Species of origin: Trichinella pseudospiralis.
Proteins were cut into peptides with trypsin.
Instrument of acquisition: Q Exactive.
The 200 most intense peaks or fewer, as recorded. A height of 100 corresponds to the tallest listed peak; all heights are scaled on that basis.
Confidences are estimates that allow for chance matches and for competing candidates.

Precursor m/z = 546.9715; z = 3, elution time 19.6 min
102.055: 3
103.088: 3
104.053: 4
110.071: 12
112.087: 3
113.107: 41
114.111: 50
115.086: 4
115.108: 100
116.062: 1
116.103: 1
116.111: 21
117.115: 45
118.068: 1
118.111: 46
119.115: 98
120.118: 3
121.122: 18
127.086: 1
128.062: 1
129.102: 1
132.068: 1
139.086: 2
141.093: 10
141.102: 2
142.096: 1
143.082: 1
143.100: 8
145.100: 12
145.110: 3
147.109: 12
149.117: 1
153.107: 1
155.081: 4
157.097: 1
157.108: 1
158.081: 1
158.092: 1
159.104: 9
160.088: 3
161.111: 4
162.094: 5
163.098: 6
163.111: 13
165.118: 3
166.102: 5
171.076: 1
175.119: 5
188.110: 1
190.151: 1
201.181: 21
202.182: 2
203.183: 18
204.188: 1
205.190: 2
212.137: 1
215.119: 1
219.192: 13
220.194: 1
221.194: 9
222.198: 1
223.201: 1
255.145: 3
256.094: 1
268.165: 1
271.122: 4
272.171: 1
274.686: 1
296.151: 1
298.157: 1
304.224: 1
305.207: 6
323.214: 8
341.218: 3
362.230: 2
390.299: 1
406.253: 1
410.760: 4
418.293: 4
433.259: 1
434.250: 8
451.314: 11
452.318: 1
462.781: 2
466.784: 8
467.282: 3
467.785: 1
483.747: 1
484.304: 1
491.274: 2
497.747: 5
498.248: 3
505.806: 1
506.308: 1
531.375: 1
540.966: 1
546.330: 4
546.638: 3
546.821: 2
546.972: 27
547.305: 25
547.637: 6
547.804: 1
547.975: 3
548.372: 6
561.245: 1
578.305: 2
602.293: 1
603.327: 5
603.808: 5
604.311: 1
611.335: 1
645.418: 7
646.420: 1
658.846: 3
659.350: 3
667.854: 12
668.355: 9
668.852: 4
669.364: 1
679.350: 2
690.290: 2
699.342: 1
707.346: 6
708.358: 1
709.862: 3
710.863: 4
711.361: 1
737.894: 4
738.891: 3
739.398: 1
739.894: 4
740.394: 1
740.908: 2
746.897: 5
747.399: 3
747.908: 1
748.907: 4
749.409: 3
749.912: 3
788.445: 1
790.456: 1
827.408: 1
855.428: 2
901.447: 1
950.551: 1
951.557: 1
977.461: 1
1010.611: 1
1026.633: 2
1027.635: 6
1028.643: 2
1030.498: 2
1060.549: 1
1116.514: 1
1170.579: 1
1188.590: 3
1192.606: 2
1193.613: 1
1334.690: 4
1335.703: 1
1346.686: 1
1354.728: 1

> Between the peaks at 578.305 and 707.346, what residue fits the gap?
The observed gap, 129.041, agrees with the residue mass of glutamate (E), 129.043.

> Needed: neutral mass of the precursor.
1637.893 Da, found by subtracting 1.00728 from the m/z and multiplying the difference by 3.

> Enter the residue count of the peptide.
Its length is 9 residues.

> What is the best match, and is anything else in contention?
(+304.21)-EGSEMRPPK(+304.21)
Match confidence: 99%

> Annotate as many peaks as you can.
102.055  imm. E
104.053  imm. M
112.087  imm. R-17
113.107  reporter
114.111  reporter
115.108  reporter
116.103  reporter
116.111  reporter
117.115  reporter
118.111  reporter
119.115  reporter
120.118  reporter
121.122  reporter
274.686  y2(2+)
323.214  y3(2+)
406.253  a1
434.250  b1
451.314  y1
452.318  y1+i
466.784  y5(2+)
467.282  y5(2+)+i
467.785  y5(2+)+2i
491.274  b2
497.747  b6(2+)
498.248  b6(2+)+i
540.966  precursor-18(3+)
546.972  precursor(3+)
547.305  precursor(3+)+i
547.637  precursor(3+)+2i
547.975  precursor(3+)+3i
578.305  b3
603.327  y8(2+)
645.418  y3
646.420  y3+i
679.350  a4
707.346  b4
977.461  b6-17
1170.579  b8-18
1188.590  b8

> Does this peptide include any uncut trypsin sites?
None were missed.

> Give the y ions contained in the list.
y1, y2, y3, y5 and y8.

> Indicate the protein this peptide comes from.
Uncharacterized protein (T4D_11995, A0A0V1FY95), residues 126 to 134; the same sequence is also encoded elsewhere (other genes: 2).